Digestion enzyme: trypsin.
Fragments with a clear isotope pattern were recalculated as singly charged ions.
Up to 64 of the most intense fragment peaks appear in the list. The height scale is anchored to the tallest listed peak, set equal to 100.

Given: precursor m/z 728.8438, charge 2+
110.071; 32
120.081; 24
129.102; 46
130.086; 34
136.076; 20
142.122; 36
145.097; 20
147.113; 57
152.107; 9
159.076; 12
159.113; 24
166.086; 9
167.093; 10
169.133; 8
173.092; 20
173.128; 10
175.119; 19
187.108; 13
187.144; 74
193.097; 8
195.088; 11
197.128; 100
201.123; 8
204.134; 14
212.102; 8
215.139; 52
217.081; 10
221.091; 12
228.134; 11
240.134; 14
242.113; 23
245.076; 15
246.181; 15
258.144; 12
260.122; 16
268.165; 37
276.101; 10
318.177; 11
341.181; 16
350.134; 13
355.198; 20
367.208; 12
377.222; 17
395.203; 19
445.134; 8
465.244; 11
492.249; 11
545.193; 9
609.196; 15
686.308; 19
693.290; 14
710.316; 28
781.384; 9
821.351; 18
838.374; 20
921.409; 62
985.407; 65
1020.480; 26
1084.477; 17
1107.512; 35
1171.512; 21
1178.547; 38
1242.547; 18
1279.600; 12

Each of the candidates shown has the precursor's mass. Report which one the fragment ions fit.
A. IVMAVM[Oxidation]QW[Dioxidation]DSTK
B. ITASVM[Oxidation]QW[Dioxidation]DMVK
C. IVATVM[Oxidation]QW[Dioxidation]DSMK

Option B. How many b and y ions does each candidate match? 1 for A, 11 for B and 1 for C.

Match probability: 0.90
Peak assignments:
* 129.102 = y1-H2O
* 130.086 = y1-NH3
* 145.097 = internal-TA-CO
* 147.113 = y1
* 159.076 = internal-AS
* 159.113 = internal-SV-CO
* 173.092 = internal-TA
* 187.108 = internal-SV
* 187.144 = a2
* 197.128 = b2-H2O
* 215.139 = b2
* 240.134 = internal-ASV-H2O
* 242.113 = internal-TAS-H2O
* 246.181 = y2
* 258.144 = internal-ASV
* 260.122 = internal-TAS
* 268.165 = b3-H2O
* 276.101 = internal-M[Oxidation]Q
* 355.198 = b4-H2O
* 377.222 = y3
* 492.249 = y4
* 609.196 = internal-M[Oxidation]QW[Dioxidation]D
* 693.290 = y5-NH3
* 710.316 = y5
* 821.351 = y6-NH3
* 838.374 = y6
* 921.409 = y7-CH4SO
* 985.407 = y7
* 1020.480 = y8-CH4SO
* 1084.477 = y8
* 1107.512 = y9-CH4SO
* 1171.512 = y9
* 1178.547 = y10-CH4SO
* 1242.547 = y10
* 1279.600 = y11-CH4SO